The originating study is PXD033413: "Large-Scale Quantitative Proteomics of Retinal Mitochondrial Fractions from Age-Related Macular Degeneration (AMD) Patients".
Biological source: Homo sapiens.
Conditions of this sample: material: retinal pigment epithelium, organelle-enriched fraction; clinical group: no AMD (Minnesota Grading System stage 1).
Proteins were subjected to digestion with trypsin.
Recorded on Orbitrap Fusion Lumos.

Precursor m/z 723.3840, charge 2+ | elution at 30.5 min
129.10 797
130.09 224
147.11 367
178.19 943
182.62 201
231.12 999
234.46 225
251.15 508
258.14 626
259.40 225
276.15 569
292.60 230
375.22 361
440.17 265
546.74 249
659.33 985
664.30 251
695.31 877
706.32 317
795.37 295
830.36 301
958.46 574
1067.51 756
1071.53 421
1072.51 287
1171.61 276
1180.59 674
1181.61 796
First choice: KHLEDTAYLVEK
Certainty: 99%
Mods: none
Formula: C65H104N16O21
Monoisotopic mass: 1444.7562 Da
Mass error: -1.9 ppm
Matched intensity: 50%
Cleavages seen: 7 of 11
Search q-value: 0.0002
From protein: Clusterin-like protein 1 (CLUL1, Q15846)
Residues the ladder does not order: E4-Y8
Interpreted peaks: 129.10 y1-H2O, 130.09 y1-NH3, 147.11 y1, 251.15 HL internal, 258.14 y2-H2O, 276.15 y2, 375.22 y3, 659.33 y11^2, 958.46 b8, 1067.51 y9, 1071.53 b9, 1180.59 y10